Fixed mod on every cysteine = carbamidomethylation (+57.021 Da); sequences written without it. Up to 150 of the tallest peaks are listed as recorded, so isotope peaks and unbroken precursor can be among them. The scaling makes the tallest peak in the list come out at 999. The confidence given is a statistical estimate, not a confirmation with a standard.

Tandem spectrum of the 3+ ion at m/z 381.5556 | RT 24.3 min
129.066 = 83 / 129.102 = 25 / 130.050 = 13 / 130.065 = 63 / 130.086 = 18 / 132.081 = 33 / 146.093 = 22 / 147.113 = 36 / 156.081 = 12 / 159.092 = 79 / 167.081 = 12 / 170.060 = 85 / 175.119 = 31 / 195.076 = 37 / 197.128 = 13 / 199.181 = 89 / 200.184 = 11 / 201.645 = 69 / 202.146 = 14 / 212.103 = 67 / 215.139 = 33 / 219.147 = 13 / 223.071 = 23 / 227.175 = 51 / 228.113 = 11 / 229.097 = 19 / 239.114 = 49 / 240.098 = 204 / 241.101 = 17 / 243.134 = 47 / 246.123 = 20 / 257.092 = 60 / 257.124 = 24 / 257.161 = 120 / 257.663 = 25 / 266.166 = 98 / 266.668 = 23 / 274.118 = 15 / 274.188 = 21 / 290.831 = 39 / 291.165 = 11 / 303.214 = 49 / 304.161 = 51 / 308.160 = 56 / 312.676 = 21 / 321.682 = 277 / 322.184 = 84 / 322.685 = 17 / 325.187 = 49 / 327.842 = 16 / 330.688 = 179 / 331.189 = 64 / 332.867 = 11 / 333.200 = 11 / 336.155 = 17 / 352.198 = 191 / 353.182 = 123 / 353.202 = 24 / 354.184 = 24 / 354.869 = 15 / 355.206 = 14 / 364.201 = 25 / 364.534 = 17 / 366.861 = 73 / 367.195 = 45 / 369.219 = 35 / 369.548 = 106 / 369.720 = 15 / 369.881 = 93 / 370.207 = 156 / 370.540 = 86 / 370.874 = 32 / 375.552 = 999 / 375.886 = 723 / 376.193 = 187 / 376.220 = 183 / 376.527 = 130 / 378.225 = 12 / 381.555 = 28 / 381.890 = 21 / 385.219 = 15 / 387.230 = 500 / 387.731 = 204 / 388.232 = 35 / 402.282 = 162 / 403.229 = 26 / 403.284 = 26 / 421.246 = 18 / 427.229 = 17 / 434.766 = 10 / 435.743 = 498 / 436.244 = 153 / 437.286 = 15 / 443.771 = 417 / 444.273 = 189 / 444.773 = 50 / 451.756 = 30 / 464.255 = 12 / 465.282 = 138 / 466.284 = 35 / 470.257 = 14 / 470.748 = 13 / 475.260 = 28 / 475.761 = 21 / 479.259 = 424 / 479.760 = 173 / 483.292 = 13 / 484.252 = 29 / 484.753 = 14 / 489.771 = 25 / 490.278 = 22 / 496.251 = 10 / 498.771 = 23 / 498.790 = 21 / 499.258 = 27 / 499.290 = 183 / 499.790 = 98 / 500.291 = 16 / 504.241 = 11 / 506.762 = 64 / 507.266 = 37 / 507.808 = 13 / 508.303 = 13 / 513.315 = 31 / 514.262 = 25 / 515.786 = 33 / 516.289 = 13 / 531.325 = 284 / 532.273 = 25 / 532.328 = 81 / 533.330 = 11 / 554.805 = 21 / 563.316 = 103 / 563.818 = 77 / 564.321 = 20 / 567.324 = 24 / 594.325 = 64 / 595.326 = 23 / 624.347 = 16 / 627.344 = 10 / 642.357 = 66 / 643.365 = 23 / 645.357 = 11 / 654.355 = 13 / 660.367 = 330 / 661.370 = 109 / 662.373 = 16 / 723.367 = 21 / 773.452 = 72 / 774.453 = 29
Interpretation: QQLLEEVRK
Confidence in the match: 99%
Measured neutral mass: 1141.645 Da
Fragment annotation: 375.552: parent-18^3; 375.886: parent-18^3 iso1; 387.230: y6^2; 443.771: y7^2; 660.367: y5; 531.325: y4; 321.682: y5-18^2; 240.098: b2-17; 387.731: y6^2 iso1; 352.198: b3-18; 444.273: y7^2 iso1; 499.290: y8-17^2; 376.220: parent-18^3 iso2; 330.688: y5^2; 402.282: y3; 370.207: b3; 465.282: b4-18; 353.182: b3-17; 257.161: y4-18^2; 661.370: y5 iso1; 266.166: y4^2; 499.790: y8-17^2 iso1; 199.181: int LL-28; 322.184: y5-18^2 iso1; 532.328: y4 iso1; 773.452: y6; 201.645: y3^2; 642.357: y5-18; 331.189: y5^2 iso1; 594.325: b5-18; 227.175: int LL; 444.773: y7^2 iso2; 239.114: b2-18; 303.214: y2; 243.134: int LE; 147.113: y1; 466.284: b4-18 iso1; 388.232: y6^2 iso2; 215.139: int LE-28; 513.315: y4-18; 774.453: y6 iso1; 381.555: parent^3; 403.284: y3 iso1; 257.663: y4-18^2 iso1; 489.771: b8-18^2; 514.262: int EEVR; 129.102: y1-18; 353.202: b3-18 iso1; 257.124: b2; 354.184: b3-17 iso1; 595.326: b5-18 iso1; 266.668: y4^2 iso1; 643.365: y5-18 iso1; 723.367: b6-18; 381.890: parent^3 iso1; 130.086: y1-17; 241.101: b2-17 iso1; 322.685: y5-18^2 iso2; 662.373: y5 iso2; 500.291: y8-17^2 iso2; 385.219: int EVR; 202.146: y3^2 iso1; 483.292: b4; 378.225: y6-18^2; 200.184: int LL-28 iso1; 533.330: y4 iso2; 434.766: y7-18^2

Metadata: Recorded for this sample: run type: standard. MS2 fragmentation method: HCD. Origin: chemical peptide synthesis.